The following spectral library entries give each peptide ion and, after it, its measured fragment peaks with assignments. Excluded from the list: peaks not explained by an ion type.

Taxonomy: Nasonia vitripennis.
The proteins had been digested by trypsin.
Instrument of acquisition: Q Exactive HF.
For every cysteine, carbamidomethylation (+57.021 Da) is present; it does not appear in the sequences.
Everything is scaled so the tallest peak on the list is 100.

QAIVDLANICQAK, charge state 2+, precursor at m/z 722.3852
101.071 23 a1
129.102 100 y1-H2O
130.086 21 y1-NH3
147.113 48 y1
172.107 29 a2
182.092 27 b2-H2O
200.102 47 b2
201.122 20 y2-NH3
218.148 24 y2
296.159 11 b3-NH3
313.186 61 b3
329.181 9 y3-NH3
346.209 9 y3
395.230 8 b4-NH3
506.235 30 y4
509.268 11 b5-H2O
510.254 10 b5-NH3
619.316 11 y5
713.382 32 p-H2O++
713.874 20 p-NH3++
733.361 29 y6
804.404 54 y7
917.477 27 y8
1032.513 71 y9
1131.586 43 y10
1244.652 22 y11
Assignment confidence: 0.99

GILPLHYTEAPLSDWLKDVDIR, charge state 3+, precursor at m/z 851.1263
175.119 10 y1
183.149 6 internal-LP-CO
201.123 12 internal-LS
211.143 4 internal-LP
284.197 6 b3
288.202 100 y2
348.202 7 internal-PLH
413.201 4 internal-PLSD
458.224 4 internal-KDVD
502.299 8 y4
511.262 4 internal-PLHY
522.793 4 y8++
617.325 14 y5
631.395 6 b6
728.893 9 y12++
745.420 19 y6
756.725 13 y19+++
764.407 4 y13++
858.506 12 y7
879.459 9 y15++
960.988 15 y16++
1024.550 5 b9
1025.542 6 b18++
1029.516 9 y17++
1044.582 8 y8
1095.585 18 b10
1132.591 13 b20++
1134.589 13 y19++
1159.603 7 y9
1246.641 8 y10
1456.778 11 y12
1507.778 10 b14
Assignment confidence: 0.99

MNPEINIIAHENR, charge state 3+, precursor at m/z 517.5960
110.071 31 imm H
158.092 5 y1-NH3
175.118 20 y1
199.107 29 internal-PE-CO
200.138 13 internal-IN-CO
212.103 5 internal-NP
218.094 11 a2
227.102 59 internal-PE
228.133 21 internal-IN
229.063 37 b2-NH3
246.090 44 b2
278.135 13 y4++
289.161 20 y2
340.184 17 internal-PEI
341.218 7 internal-INI
418.204 14 y3
454.228 32 internal-NPEI
483.756 11 y8++
540.302 25 y9++
555.262 40 y4
567.317 24 internal-PEINI
604.818 11 y10++
605.318 14 y10++ isotope
626.300 100 y5
653.349 55 y11++
739.384 65 y6
852.466 23 y7
966.508 42 y8
1079.595 26 y9
Assignment confidence: 0.99

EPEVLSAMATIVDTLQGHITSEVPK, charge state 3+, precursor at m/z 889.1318
183.113 26 internal-LS-H2O
199.108 6 a2
201.122 25 internal-LS
209.092 24 b2-H2O
213.160 6 internal-VL
226.155 15 y2-H2O
227.102 7 b2
229.118 15 internal-EV
244.165 100 y2
326.171 11 internal-PEV
338.134 77 b3-H2O
343.234 12 y3
356.143 5 b3
437.202 85 b4-H2O
455.212 13 b4
550.286 36 b5-H2O
559.307 6 y5
568.297 6 b5
637.314 15 b6-H2O
655.356 6 y12++
660.353 20 y6
773.438 7 y7
818.951 5 y15++
869.469 16 y16++
904.988 20 y17++
910.510 9 y8
967.524 41 y9
970.516 21 y18++
997.505 7 y19-NH3++
1006.013 14 y19++
1049.549 33 y20++
1054.051 12 b20++
1078.563 7 y10-NH3
1095.581 26 y10
1106.083 16 y21++
1208.654 16 y11
1309.716 25 y12
1424.728 36 y13
1523.795 46 y14
1636.877 7 y15
1737.938 7 y16
Assignment confidence: 0.99

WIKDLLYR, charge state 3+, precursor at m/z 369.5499
84.081 21 imm K-NH3
86.097 100 imm L/I
88.040 4 imm D
136.075 12 imm Y
158.092 3 y1-NH3
159.091 23 imm W
175.119 21 y1
201.123 40 internal-DL-CO
229.117 4 internal-DL
272.173 4 a2
321.154 7 y2-NH3
338.181 66 y2
404.238 10 y6++
451.265 30 y3
526.265 15 b4-NH3
543.291 2 b4
564.346 9 y4
679.376 37 y5
807.464 7 y6
Assignment confidence: 0.99

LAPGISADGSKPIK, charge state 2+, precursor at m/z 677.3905
129.102 25 y1-H2O
130.086 5 y1-NH3
141.102 2 internal-AP-CO
147.113 12 y1
155.081 17 internal-PG
157.133 7 a2
169.097 4 internal-AP
183.149 2 internal-PI-CO
185.128 5 b2
211.144 3 internal-PI
260.198 3 y2
268.165 10 internal-PGI
339.203 3 b4
355.198 3 internal-PGIS
357.250 8 y3
452.286 2 b5
536.806 4 y11++
541.257 5 internal-PGISAD
576.321 8 y12-H2O++
585.328 100 y12++
620.846 9 y13++
629.397 8 y6
744.426 6 y7
815.463 8 y8
902.493 24 y9
1015.569 5 y10
1072.592 7 y11
1169.659 8 y12
Assignment confidence: 0.99